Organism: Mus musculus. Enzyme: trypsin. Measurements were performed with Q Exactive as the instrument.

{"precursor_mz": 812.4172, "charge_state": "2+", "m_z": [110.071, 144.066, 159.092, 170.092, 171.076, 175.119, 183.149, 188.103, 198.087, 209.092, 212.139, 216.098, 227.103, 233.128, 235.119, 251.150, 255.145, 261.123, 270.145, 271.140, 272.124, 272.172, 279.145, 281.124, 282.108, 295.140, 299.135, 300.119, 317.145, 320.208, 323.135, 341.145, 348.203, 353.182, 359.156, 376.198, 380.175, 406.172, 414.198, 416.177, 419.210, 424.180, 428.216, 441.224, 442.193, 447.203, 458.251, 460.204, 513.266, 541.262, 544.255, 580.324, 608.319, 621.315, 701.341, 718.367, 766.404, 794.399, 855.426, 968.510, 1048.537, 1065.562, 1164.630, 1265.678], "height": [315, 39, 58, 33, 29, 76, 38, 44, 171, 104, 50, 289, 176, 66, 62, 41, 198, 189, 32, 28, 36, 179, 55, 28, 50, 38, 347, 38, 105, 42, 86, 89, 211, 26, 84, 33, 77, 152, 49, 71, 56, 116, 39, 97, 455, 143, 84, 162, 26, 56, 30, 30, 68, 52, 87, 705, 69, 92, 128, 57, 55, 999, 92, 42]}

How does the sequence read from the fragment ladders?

From precursor m/z 812.4172 and charge 2+, the neutral mass comes to 1622.820 Da.

y ladder (C-terminus first), start = water + proton (19.018):
y1 175.119: +156.101 = R
y2 272.172: +97.053 = P
y3 458.251: +186.079 = W
y4 621.315: +163.064 = Y
y5 718.367: +97.052 = P
y6 855.426: +137.059 = H
y7 968.510: +113.084 = L/I
y8 1065.562: +97.052 = P
y9 1164.630: +99.068 = V
y10 1265.678: +101.048 = T
Taking the last y ion from MH+ leaves 358.15 = a gap, not read here

Reading from the N-terminal end, the b series starts at a proton (1.007):
b1 144.066: +143.059 = T with the terminal +42.01
b3 359.156: +215.090 = a gap that may be N + T, or Q + S (this step gives no order)
b4 460.204: +101.048 = T

Together the steps give [Acetyl]-T{215.090}TVPLHPYWPR, with each open stretch written as its mass. L = Leu or Ile.

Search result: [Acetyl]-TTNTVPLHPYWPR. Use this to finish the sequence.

215.090: TN, 215.091 by calculation
The whole peptide comes to 1622.821 Da, against 1622.820 measured.

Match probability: 0.99
Ion assignments: {"110.071": "immonium H", "144.066": "b1", "159.092": "immonium W", "175.119": "y1", "188.103": "internal TN-CO", "198.087": "internal TN-H2O", "216.098": "internal TN", "227.103": "b2-H2O", "233.128": "internal PY-CO", "235.119": "internal HP", "251.150": "internal LH", "255.145": "y2-NH3", "261.123": "internal PY", "272.172": "y2", "299.135": "internal TNT-H2O", "317.145": "internal TNT", "341.145": "b3-H2O", "348.203": "internal PLH", "359.156": "b3", "428.216": "y6²⁺", "441.224": "y3-NH3", "442.193": "b4-H2O", "447.203": "internal PYW", "458.251": "y3", "460.204": "b4", "541.262": "b5-H2O", "544.255": "internal PYWP", "608.319": "internal PLHPY", "621.315": "y4", "701.341": "y5-NH3", "718.367": "y5", "794.399": "internal PLHPYW", "855.426": "y6", "968.510": "y7", "1048.537": "y8-NH3", "1065.562": "y8", "1164.630": "y9", "1265.678": "y10"}